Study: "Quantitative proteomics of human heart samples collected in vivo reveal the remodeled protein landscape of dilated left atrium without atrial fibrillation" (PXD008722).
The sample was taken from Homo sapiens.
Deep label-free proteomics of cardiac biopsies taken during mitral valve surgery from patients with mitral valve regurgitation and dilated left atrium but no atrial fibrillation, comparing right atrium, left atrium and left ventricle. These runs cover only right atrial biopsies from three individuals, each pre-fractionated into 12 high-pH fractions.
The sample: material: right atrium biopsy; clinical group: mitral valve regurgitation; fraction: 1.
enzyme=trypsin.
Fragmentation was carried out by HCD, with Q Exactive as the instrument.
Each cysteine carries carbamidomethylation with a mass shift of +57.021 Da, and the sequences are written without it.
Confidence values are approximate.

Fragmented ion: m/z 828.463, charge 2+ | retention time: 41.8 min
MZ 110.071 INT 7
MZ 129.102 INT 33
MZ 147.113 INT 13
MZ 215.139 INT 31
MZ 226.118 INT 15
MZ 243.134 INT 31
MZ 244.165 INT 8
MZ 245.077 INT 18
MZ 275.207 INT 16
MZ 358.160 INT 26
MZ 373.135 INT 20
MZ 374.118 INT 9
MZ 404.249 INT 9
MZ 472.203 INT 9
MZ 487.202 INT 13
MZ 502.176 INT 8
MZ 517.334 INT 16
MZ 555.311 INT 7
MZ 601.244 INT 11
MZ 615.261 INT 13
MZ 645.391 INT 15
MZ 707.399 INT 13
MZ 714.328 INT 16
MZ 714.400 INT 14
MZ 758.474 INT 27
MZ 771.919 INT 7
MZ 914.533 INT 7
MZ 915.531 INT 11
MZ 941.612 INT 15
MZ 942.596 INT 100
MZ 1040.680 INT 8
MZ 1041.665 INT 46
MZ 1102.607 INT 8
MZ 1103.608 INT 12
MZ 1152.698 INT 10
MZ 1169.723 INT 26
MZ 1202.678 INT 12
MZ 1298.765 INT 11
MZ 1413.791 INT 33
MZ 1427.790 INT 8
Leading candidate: IEDEQVLALQLQ[Deamidated]KK (confidence 0.99)
PTMs: deamidation on Q12; Intensity explained: 80%; Bond coverage: 12 of 13; Protein: Myosin-6 (MYH6, P13533); Residues: 1096-1109; Precursor neutral mass: 1654.911 Da
Assigned peaks: y8 (942.596), y9 (1041.665), y1-18 (129.102), y12 (1413.791), a2 (215.139), b2 (243.134), y6 (758.474), b3 (358.160), y10 (1169.723), internal DEQ (373.135), internal ED (245.077), y2 (275.207), b6 (714.328), y4 (517.334), y5 (645.391), y1 (147.113), b4 (487.202), b5 (615.261), y12(2+) (707.399), y11 (1298.765), y10-17 (1152.698), internal EDE (374.118), y3 (404.249), internal DEQV (472.203), internal EDEQ (502.176), y13(2+) (771.919)